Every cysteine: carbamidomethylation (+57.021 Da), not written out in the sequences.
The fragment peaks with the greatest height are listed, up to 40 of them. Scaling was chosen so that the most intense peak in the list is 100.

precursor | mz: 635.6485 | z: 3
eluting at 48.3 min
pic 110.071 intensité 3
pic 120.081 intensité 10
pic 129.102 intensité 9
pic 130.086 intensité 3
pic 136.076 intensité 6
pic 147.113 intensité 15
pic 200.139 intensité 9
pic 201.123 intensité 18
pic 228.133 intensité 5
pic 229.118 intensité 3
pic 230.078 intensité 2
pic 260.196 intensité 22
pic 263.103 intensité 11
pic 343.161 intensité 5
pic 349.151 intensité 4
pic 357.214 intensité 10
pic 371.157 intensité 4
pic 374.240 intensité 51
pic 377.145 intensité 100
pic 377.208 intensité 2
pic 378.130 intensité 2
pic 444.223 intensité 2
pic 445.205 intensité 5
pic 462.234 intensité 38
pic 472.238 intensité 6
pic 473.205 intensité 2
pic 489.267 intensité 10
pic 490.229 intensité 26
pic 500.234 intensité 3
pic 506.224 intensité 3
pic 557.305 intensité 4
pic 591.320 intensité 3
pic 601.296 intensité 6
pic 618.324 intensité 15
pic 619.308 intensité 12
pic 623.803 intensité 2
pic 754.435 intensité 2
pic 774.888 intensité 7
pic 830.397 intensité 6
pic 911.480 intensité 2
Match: DLQGDIQSHSTSFATAVK
Probability correct: 90%
Alternatives: nothing close
Modifications: none
Elemental formula: C81H129N23O30
Calculated mass: 1903.9276 Da
Explained intensity: 18%
Protein match: Microtubule-actin cross-linking factor 1, isoforms 1/2/3/4 (Macf1, Q9QXZ0)
Position in protein: 3622-3639
Order taken from the database: D1-L2, G4-H9, S10-A16
Fragment assignments: 147.11 [y1]; 911.48 [y9]; 774.89 [y15++]; 229.12 [b2]; 830.40 [b16++]; 129.10 [y1-H2O]; 130.09 [y1-NH3]; 623.80 [y12-NH3++]; 201.12 [a2]; 110.07 [immonium H]; 120.08 [immonium F]

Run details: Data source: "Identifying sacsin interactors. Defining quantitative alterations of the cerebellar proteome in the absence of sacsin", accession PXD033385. The study covers Homo sapiens and Mus musculus. Recorded for this sample: strain: C57BL/6; material: cerebellum; genotype: Sacs knockout; extract: whole tissue lysate (8 M urea); method: Orbitrap Exploris 480. The protease here was trypsin. MS/MS fragmentation: HCD.